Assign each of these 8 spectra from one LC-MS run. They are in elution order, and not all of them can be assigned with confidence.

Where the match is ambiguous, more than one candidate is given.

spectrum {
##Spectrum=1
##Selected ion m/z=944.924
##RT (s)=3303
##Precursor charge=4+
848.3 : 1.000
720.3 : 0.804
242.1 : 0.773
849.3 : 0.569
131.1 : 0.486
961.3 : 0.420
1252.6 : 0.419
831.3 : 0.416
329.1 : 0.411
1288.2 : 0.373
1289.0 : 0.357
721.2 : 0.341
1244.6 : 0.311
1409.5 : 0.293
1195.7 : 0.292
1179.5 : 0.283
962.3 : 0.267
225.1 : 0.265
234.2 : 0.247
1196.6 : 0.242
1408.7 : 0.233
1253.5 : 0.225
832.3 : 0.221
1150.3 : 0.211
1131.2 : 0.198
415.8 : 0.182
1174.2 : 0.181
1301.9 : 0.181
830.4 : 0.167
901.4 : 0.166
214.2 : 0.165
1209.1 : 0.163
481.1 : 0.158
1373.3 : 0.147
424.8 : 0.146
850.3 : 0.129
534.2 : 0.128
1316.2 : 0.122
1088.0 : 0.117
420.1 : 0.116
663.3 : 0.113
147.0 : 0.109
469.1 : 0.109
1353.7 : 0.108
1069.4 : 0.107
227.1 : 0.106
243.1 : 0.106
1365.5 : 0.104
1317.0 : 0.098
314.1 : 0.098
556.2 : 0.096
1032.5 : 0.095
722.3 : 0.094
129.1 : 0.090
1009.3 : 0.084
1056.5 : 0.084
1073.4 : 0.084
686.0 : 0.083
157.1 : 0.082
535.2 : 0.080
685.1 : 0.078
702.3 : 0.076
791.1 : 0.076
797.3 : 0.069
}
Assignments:
y_1 147.0
y_2 234.2
y_4 420.1
y_5 534.2
y_6 663.3
y_7 720.3
y_8 848.3
y_8++ 424.8
y_9 961.3
y_9++ 481.1
y_10 1032.5
y_31+++ 1150.3
y_32+++ 1179.5
b_2 242.1
b_3 329.1
b_7 797.3
b_23++ 1316.2
b_24++ 1373.3
b_25++ 1408.7
y_7-H2O 702.3
y_8-H2O 830.4
y_8-NH3 831.3
b_2-NH3 225.1
a_2 214.2
y_7 M+1 721.2
y_8-NH3 M+1 832.3
y_8 M+1 849.3
y_9 M+1 962.3
Candidate: LQSPELEEEYGEKHMN(+0.98)GGVEEDENAIQGENSVSK, probability 0.65

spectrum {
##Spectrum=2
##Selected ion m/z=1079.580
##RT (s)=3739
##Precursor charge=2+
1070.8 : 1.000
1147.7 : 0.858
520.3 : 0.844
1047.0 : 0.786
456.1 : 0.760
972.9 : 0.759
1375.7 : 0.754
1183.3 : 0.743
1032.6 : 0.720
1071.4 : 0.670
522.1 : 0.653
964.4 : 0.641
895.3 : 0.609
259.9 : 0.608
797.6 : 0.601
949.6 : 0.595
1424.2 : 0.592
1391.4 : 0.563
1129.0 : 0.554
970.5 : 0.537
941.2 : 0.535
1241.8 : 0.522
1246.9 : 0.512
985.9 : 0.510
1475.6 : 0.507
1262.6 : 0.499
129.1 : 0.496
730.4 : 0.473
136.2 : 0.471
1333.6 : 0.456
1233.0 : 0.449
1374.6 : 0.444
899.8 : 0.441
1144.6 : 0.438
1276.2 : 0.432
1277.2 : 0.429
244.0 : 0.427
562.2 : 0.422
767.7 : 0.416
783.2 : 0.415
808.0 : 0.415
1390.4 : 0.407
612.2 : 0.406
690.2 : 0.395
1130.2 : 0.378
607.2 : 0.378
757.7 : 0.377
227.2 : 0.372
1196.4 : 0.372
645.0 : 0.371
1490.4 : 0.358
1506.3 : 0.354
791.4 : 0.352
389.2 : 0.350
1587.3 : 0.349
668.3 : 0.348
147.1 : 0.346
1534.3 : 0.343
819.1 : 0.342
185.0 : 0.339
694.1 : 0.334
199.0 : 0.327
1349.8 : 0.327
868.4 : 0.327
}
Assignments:
y_1 147.1
y_4 456.1
y_5 612.2
y_9 1032.6
y_10 1147.7
y_11 1262.6
y_12 1390.4
y_16++ 949.6
b_3 259.9
b_6 668.3
b_8 895.3
y_1-H2O 129.1
Candidate: ATSFFNVQDDHVIARPLVK with an M+1 precursor, probability 0.99
Backbone bonds with an ion: 9 of 18

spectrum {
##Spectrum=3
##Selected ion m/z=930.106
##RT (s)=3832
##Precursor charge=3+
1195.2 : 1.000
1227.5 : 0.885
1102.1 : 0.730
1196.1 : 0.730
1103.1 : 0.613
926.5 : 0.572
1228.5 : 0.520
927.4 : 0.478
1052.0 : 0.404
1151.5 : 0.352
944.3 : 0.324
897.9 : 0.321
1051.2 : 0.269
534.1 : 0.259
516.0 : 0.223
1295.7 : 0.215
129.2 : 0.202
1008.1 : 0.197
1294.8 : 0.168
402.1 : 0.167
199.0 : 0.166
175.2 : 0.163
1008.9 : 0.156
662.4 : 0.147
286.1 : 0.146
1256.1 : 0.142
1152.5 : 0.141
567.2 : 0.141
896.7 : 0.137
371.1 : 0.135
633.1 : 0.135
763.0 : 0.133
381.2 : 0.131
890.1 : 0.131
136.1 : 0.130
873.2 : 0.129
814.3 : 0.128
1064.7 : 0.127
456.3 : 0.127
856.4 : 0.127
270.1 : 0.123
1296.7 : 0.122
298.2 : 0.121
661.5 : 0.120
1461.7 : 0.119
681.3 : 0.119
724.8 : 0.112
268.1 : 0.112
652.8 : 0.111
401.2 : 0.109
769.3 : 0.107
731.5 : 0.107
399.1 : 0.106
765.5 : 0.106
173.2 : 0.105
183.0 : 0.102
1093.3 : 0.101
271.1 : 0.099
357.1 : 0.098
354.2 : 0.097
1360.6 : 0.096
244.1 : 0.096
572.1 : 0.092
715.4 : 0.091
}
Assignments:
y_1 175.2
y_12++ 763.0
y_15++ 926.5
y_16++ 1008.1
y_18++ 1102.1
y_19++ 1151.5
y_20++ 1195.2
b_2 199.0
b_3 286.1
b_4 399.1
b_3-H2O 268.1
b_4-H2O 381.2
b_6-H2O 567.2
imm Y 136.1
Candidate: TPSISVTSYPETSDYNLRDEEVER with an M+1 precursor, probability 0.90
Backbone bonds with an ion: 9 of 23

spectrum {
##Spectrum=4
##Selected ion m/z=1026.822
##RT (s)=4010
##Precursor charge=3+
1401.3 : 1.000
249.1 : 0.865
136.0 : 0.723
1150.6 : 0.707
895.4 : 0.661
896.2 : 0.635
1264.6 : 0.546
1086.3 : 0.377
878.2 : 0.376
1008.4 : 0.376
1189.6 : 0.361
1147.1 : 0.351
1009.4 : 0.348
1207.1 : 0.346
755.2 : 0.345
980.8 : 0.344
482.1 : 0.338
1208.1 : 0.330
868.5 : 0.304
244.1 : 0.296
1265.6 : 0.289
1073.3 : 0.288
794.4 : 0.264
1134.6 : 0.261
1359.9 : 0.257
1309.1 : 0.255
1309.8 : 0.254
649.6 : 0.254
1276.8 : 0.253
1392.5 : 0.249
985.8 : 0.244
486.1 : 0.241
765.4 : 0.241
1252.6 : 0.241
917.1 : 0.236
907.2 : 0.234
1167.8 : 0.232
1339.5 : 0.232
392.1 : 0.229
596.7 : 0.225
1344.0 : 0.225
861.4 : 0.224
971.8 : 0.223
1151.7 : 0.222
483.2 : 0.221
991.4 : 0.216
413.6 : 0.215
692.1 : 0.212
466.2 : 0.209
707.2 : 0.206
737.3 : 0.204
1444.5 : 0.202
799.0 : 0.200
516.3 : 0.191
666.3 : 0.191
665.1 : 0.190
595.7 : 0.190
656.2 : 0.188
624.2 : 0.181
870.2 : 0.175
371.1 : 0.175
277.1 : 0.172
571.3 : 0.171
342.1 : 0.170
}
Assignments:
y_17++ 1086.3
y_18++ 1150.6
y_19++ 1207.1
y_20++ 1264.6
y_22++ 1344.0
y_23++ 1401.3
b_2 277.1
b_3 392.1
b_6 665.1
b_17++ 980.8
b_22++ 1309.1
a_2 249.1
y_14++ or b_8 907.2
imm Y 136.0
Candidate: YIDSADLEQETLQEEPVRYHEAWQK with an M+1 precursor, probability 0.90
Backbone bonds with an ion: 8 of 24

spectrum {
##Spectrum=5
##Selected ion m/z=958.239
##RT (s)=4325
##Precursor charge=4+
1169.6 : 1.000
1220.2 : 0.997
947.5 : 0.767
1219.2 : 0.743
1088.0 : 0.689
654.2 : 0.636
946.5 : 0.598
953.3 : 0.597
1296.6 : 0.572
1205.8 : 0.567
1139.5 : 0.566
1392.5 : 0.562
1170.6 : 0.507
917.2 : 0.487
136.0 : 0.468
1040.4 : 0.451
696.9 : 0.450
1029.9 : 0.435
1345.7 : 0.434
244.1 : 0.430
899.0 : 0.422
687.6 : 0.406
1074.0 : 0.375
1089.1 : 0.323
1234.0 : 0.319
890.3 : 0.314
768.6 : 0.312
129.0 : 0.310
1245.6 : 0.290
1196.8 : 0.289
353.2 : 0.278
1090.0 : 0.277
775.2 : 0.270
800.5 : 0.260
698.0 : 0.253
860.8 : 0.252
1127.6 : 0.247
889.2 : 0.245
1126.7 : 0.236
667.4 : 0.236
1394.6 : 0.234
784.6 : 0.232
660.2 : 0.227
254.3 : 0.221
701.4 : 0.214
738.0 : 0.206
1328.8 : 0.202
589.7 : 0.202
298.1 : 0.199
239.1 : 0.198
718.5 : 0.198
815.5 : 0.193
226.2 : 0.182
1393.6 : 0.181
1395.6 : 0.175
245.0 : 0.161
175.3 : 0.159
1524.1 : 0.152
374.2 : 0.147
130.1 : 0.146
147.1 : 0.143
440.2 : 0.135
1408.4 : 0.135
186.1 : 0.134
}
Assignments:
y_1 147.1
y_6 654.2
y_9 953.3
y_10 1040.4
y_11 1139.5
y_14 1392.5
y_14++ 696.9
y_23+++ 800.5
b_5 660.2
b_6 775.2
b_11++ 687.6
b_16++ 946.5
b_19++ 1088.0
b_20++ 1169.6
b_21++ 1219.2
b_23++ 1296.6
b_24++ 1345.7
y_1-H2O 129.0
imm Y 136.0
y_14 M+1 1393.6
Candidate: IRRPHDYQPLPGMSENPSVYVPGVVSTVVPDSAHK with an M+1 precursor, probability 0.70

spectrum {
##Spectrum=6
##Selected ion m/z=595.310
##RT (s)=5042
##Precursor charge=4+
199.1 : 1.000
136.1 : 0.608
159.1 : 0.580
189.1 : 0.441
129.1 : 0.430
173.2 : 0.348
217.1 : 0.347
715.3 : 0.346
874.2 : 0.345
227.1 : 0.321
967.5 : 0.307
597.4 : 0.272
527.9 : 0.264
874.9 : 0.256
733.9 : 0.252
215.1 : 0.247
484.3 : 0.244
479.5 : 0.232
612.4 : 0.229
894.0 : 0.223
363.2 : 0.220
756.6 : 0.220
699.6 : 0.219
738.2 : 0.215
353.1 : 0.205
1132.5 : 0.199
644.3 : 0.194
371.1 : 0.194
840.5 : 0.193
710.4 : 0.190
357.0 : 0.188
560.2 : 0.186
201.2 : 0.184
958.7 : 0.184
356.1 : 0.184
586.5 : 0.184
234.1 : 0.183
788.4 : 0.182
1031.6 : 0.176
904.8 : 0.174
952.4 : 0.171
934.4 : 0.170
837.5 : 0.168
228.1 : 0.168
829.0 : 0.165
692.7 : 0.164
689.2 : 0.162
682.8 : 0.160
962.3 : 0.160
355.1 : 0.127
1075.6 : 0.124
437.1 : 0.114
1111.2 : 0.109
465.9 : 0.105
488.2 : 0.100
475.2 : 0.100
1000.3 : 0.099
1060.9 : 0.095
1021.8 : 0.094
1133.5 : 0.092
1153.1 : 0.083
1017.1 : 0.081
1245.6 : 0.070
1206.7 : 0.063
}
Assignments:
y_2 234.1
y_3 371.1
y_4 484.3
y_5 597.4
y_6 710.4
y_9 1031.6
y_10 1132.5
y_11 1245.6
y_15++ 874.2
y_16++ 967.5
y_18++ 1075.6
b_2 227.1
b_18+++ 715.3
y_1-H2O 129.1
y_2-NH3 217.1
y_16-H2O++ 958.7
a_2 199.1
imm Y 136.1
imm W 159.1
y_10 M+1 1133.5
Candidate: LISEWSYDHITASYLLLHSK with an M+2 precursor, probability 0.99
Backbone bonds with an ion: 11 of 19

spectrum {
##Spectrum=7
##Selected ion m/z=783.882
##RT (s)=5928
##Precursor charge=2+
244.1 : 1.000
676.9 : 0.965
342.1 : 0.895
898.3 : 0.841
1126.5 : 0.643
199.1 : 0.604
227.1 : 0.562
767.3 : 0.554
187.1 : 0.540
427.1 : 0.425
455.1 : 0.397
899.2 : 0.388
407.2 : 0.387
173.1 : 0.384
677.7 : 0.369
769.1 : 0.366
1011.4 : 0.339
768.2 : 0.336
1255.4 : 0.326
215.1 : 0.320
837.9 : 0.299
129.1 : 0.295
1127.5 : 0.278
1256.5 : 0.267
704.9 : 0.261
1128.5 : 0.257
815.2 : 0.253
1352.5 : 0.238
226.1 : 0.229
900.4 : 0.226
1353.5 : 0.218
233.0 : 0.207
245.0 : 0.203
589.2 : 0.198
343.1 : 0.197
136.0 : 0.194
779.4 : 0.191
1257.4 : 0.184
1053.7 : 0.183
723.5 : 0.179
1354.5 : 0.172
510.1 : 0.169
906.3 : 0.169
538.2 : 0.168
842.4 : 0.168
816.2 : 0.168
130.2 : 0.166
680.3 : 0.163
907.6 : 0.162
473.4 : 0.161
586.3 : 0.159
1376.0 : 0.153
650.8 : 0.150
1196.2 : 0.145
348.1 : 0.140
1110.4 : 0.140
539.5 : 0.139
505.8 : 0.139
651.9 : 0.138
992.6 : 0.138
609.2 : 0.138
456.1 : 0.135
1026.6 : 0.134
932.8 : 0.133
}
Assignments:
y_2 244.1
y_3 407.2
y_5 609.2
y_6 680.3
y_7 767.3
y_8 898.3
y_9 1011.4
y_10 1126.5
y_11 1255.4
y_12 1352.5
y_12++ 676.9
b_2 215.1
y_1-H2O 129.1
y_2-H2O 226.1
a_2 187.1
y_4 or b_5-H2O 538.2
imm Y 136.0
y_7 M+1 768.2
y_8 M+1 899.2
y_10 M+1 1127.5
y_11 M+1 1256.5
y_12 M+1 1353.5
Candidate: ITPEDIMSAAMYPK, probability 0.99
Backbone bonds with an ion: 10 of 13

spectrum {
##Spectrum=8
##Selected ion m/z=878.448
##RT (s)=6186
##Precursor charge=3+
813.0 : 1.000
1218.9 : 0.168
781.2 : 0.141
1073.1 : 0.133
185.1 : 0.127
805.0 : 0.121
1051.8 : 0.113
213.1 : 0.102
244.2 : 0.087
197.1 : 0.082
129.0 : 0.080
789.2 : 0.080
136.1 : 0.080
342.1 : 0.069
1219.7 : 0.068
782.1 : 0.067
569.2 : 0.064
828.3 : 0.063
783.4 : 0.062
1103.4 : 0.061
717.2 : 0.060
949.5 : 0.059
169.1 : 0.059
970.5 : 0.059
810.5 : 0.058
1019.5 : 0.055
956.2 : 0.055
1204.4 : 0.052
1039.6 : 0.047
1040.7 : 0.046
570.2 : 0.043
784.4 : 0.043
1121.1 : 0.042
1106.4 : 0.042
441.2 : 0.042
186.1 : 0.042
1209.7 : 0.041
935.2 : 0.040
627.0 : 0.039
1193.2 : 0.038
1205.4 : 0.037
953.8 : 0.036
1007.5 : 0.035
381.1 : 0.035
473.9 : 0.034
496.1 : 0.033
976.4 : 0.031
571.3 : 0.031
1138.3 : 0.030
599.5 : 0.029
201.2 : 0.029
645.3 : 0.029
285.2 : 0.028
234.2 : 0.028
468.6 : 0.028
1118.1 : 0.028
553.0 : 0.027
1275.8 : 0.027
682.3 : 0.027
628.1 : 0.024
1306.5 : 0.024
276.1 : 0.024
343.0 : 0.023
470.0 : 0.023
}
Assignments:
y_2 234.2
y_3 381.1
y_4 496.1
y_8 956.2
y_9 1103.4
y_10 1204.4
y_12++ 717.2
b_2 213.1
b_3 342.1
b_4 441.2
b_6 682.3
b_7 783.4
y_1-H2O 129.0
a_2 185.1
y_10 M+1 1205.4
Candidate: LVEVIKTPMTSQTTFESLMDFSK with an M+1 precursor, probability 0.99
Backbone bonds with an ion: 12 of 22

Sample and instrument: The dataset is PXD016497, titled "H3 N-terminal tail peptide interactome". The origin of the sample is Xenopus laevis. Sample conditions: material: egg extract; extract: biotinylated H3.3 N-terminal tail peptide pull-down, streptavidin beads. For digestion, trypsin was used. Setup: Orbitrap Fusion, HCD. Expect fragment mass errors of up to 0.5 m/z.